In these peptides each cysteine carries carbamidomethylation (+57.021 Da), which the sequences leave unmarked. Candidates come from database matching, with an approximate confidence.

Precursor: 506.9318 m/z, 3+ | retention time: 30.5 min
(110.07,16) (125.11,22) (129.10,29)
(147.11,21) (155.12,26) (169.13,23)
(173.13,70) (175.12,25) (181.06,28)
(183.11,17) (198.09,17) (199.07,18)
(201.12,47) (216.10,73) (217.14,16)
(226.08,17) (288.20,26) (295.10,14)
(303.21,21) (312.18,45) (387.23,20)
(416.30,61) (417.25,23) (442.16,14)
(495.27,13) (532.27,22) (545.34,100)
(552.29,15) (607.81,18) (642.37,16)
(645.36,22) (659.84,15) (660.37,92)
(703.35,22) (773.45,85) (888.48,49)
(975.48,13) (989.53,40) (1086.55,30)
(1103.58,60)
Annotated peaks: 147.11: y1+ +K; 303.21: y2+ +R; 416.30: y3+ +L; 545.34: y4+ +E; 660.37: y5+ +D; 773.45: y6+ +L; 387.23: y6++; 888.48: y7+ +D; 989.53: y8+ +T; 495.27: y8++; 1103.58: y9+ +N; 552.29: y9++; 659.84: y11++ +SQ; 703.35: y12++ +S; 201.12: b2+ +LS; 129.10: y1-H2O+; 1086.55: y9-NH3+; 607.81: y10-NH3++; 183.11: b2-H2O+; 173.13: a2+; 198.09: int SQ-H2O; 216.10: int SQ
Shortlist:
1) LSSQNTDLDELRK | 99%
Chemical formula: C62H107N19O25 | Monoisotopic mass: 1517.7686 Da | Precursor mass error: +3.3 ppm | Cleavages seen: 11 of 12 | From protein: TBC1 domain family member 22B (TBC1D22B, Q9NU19) | Location: 193-205

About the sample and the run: The sample originates from Homo sapiens. Ion dissociation was performed by HCD.